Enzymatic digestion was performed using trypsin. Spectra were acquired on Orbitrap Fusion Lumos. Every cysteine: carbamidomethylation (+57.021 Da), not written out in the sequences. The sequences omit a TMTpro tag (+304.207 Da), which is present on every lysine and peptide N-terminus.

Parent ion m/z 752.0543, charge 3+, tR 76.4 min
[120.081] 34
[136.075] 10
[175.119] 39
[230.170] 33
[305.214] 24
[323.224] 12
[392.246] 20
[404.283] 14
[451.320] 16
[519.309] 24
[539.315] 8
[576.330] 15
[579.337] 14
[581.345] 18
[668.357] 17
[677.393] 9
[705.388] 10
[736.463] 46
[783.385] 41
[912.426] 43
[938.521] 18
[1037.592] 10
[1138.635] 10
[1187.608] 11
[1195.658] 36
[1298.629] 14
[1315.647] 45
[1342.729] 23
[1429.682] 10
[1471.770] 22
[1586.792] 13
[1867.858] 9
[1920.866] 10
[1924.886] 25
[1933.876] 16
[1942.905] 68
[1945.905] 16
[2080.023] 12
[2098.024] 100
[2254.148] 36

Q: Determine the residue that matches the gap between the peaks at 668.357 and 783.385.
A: The gap comes to 115.028. The residue that fits is aspartate (D), residue mass 115.027.

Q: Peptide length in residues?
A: Residue count: 14.

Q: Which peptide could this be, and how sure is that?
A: SFEDEFGTVSDKER (0.99)

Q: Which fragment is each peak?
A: 120.081 imm F | 175.119 y1 | 305.214 intact tag | 392.246 b1 | 539.315 b2 | 668.357 b3 | 736.463 y3 | 783.385 b4 | 912.426 b5 | 938.521 y5 | 1037.592 y6 | 1138.635 y7 | 1195.658 y8 | 1298.629 b9-H2O | 1342.729 y9 | 1471.770 y10 | 1586.792 y11 | 2080.023 b13 | 2254.148 parent

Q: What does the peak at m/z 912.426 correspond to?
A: Peak m/z 912.426 -> b5: the first 5 residues (SFEDE), charge 1+.

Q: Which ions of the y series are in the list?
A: y1, y3, y5, y6, y7, y8, y9, y10 and y11.

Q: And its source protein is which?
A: Crooked neck-like protein 1 (Crnkl1, P63154), residues 599 to 612.